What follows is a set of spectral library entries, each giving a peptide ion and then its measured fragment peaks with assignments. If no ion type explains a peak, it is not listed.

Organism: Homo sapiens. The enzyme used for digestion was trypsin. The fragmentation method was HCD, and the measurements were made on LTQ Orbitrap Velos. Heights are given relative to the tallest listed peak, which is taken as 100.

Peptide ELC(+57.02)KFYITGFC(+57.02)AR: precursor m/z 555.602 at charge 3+
m/z 102.055 y 6 ann a1
m/z 120.081 y 100 ann F immonium
m/z 133.043 y 12 ann C(cam) immonium
m/z 136.075 y 37 ann Y immonium
m/z 158.092 y 3 ann y1-NH3
m/z 159.076 y 2 ann internal-TG
m/z 175.118 y 9 ann y1
m/z 215.138 y 15 ann a2
m/z 243.133 y 3 ann b2
m/z 246.155 y 3 ann y2
m/z 289.132 y 6 ann internal-C(+57.02)K
m/z 385.152 y 4 ann b3-H2O
m/z 389.157 y 3 ann y3-NH3
m/z 406.185 y 9 ann y3
m/z 552.314 y 3 ann internal-KFYI
m/z 553.254 y 9 ann y4
m/z 610.273 y 32 ann y5
m/z 660.314 y 13 ann b5-H2O
m/z 678.330 y 2 ann b5
m/z 711.321 y 38 ann y6
m/z 823.381 y 9 ann b6-H2O
m/z 841.386 y 3 ann b6
m/z 987.469 y 3 ann y8
m/z 1134.533 y 2 ann y9
Match probability: 99%

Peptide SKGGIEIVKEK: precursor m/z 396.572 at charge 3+
m/z 102.055 y 13 ann E immonium
m/z 129.102 y 100 ann y1-H2O
m/z 130.086 y 7 ann y1-NH3
m/z 147.112 y 15 ann y1
m/z 216.135 y 8 ann b2
m/z 258.145 y 13 ann y2-H2O
m/z 276.155 y 9 ann y2
m/z 404.251 y 9 ann y3
m/z 503.317 y 15 ann y4
m/z 572.306 y 8 ann b6
Match probability: 99%